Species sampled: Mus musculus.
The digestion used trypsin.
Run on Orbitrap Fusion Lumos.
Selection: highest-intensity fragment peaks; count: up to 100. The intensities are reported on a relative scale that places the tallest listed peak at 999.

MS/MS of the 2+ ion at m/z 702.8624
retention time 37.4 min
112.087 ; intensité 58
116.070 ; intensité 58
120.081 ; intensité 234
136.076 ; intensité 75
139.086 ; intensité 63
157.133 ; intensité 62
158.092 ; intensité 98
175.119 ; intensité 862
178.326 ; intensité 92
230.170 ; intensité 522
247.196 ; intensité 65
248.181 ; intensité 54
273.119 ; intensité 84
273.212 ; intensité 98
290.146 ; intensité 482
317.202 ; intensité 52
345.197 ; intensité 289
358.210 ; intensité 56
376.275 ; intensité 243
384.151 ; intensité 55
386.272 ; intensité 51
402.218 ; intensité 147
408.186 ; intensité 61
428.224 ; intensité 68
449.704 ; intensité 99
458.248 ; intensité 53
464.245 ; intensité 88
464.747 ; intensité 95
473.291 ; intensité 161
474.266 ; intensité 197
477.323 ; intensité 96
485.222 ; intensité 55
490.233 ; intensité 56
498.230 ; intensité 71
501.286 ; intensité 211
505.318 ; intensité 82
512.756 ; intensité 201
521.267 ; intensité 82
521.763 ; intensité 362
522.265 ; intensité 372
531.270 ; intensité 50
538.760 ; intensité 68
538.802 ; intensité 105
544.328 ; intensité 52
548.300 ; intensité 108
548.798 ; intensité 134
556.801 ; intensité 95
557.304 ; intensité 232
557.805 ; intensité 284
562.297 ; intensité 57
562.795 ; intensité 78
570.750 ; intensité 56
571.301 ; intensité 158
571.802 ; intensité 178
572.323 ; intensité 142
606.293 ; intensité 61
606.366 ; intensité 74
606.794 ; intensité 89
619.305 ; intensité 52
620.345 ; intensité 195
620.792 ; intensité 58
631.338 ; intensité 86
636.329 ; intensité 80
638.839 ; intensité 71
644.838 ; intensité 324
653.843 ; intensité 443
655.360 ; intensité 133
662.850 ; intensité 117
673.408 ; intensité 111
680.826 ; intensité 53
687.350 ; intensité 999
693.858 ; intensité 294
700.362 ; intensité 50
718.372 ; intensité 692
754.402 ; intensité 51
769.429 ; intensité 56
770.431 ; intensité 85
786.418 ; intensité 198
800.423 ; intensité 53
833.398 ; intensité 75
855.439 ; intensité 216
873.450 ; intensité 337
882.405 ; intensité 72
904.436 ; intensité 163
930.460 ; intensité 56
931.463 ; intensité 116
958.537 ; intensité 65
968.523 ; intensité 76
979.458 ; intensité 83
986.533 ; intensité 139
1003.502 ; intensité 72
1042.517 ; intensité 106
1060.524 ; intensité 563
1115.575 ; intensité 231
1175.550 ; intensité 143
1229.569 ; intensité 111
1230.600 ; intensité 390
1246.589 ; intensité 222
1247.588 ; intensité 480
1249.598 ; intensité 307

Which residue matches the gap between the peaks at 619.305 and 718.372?
A residue mass of 99.068, that of valine (V), matches the observed gap of 99.067.

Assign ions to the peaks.
m/z 175.119: y1
m/z 290.146: y2
m/z 619.305: y5
m/z 718.372: y6
m/z 833.398: y7
m/z 904.436: y8
m/z 1003.502: y9
m/z 1060.524: y10
m/z 345.197: b1
m/z 402.218: b2
m/z 501.286: b3
m/z 572.323: b4
m/z 687.350: b5
m/z 786.418: b6
m/z 873.450: b7
m/z 986.533: b8
m/z 1115.575: b9
m/z 1230.600: b10
m/z 158.092: y1-NH3
m/z 273.119: y2-NH3
m/z 700.362: y6-H2O
m/z 1042.517: y10-H2O
m/z 521.763: y10-H2O++
m/z 855.439: b7-H2O
m/z 968.523: b8-H2O
m/z 317.202: a1
m/z 473.291: a3
m/z 544.328: a4
m/z 958.537: a8
m/z 693.858: precursor-H2O++
m/z 112.087: immonium R-NH3
m/z 230.170: intact tag
m/z 522.265: y10-H2O++ isotope

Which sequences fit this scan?
(tmt)-DGVAN(deam)VSIEDR (prob. 99%)

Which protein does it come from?
Superoxide dismutase [Cu-Zn] (Sod1, P08228), residues 93 to 103.

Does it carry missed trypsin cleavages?
No missed cleavages.